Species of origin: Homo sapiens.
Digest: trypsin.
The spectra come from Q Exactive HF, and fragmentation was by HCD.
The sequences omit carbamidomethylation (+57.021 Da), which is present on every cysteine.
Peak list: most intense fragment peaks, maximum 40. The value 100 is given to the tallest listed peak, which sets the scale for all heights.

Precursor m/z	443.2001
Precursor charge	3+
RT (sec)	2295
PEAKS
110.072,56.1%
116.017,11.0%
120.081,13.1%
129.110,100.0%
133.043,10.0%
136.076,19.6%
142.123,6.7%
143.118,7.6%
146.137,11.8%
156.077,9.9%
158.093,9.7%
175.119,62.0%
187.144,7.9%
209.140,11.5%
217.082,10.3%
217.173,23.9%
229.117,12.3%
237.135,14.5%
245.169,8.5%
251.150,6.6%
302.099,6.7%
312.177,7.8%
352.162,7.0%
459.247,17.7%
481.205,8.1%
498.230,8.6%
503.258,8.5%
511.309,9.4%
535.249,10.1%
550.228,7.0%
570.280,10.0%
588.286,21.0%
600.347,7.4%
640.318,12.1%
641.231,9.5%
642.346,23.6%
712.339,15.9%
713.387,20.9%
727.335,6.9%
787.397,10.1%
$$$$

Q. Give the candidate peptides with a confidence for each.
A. HVDECVEFHR
Conf.: almost certain, 99%

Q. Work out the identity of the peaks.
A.
110.07  imm. H
120.08  imm. F
133.04  imm. C(cam)
158.09  y1-NH3
175.12  y1
209.14  a2
237.14  b2
312.18  y2
352.16  b3
459.25  y3
481.21  b4
570.28  y4-H2O
588.29  y4
641.23  b5

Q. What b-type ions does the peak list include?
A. b2, b3, b4 and b5.